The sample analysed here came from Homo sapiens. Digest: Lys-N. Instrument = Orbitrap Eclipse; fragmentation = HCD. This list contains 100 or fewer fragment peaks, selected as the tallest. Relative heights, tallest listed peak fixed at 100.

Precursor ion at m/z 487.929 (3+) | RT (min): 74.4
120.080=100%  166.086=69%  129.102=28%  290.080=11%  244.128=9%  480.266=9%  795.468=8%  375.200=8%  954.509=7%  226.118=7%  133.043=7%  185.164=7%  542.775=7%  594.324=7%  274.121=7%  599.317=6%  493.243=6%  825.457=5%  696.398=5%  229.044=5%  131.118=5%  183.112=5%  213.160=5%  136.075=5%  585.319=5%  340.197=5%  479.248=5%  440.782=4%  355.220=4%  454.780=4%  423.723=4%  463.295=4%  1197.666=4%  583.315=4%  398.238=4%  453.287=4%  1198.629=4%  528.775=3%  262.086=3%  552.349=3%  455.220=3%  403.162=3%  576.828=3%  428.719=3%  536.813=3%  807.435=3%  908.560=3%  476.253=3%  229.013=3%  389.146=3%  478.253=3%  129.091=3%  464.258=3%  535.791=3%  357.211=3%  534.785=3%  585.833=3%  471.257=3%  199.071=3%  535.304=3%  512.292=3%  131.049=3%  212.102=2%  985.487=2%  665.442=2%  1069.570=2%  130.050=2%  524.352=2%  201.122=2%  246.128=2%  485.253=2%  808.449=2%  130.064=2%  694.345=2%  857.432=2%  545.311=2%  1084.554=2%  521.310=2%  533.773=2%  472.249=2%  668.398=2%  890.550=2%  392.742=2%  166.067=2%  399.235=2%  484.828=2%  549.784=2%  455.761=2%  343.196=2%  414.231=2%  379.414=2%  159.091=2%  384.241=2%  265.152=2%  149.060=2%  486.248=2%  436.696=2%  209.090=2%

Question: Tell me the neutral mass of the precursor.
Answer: 1460.765 Da, the result of (m/z minus 1.00728) times 3.

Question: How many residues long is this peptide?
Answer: 12 amino acid residues.

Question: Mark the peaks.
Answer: 166.086 y1; 265.152 y2; 244.128 b2; 455.220 b4; 583.315 b5; 696.398 b6; 795.468 b7; 398.238 b7^2+; 908.560 b8; 454.780 b8^2+; 599.317 b10^2+; 226.118 b2-18; 340.197 b6-17^2+; 890.550 b8-18; 185.164 int. LV-28; 212.102 int. PN; 213.160 int. LV; 246.128 int. LC(+57.02)-28; 262.086 int. C(+57.02)E-28; 274.121 int. LC(+57.02); 290.080 int. C(+57.02)E; 389.146 int. C(+57.02)EV; 403.162 int. LC(+57.02)E; 552.349 int. PNKLV; 120.080 F immonium; 133.043 C(cam) immonium

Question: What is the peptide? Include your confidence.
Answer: KDPNKLVLC(+57.02)EVF (confidence 0.99)

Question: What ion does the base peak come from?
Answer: m/z: 120.080 | Ion: F immonium | Description: the immonium ion of phenylalanine

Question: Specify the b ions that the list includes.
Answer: b2, b4, b5, b6, b7, b8 and b10.

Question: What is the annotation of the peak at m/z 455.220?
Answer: Peak at m/z 455.220, assigned b4: the first 4 residues (KDPN), charge 1+.

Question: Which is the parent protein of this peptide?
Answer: Glutamine synthetase (GLUL, P15104), residues 91 to 102.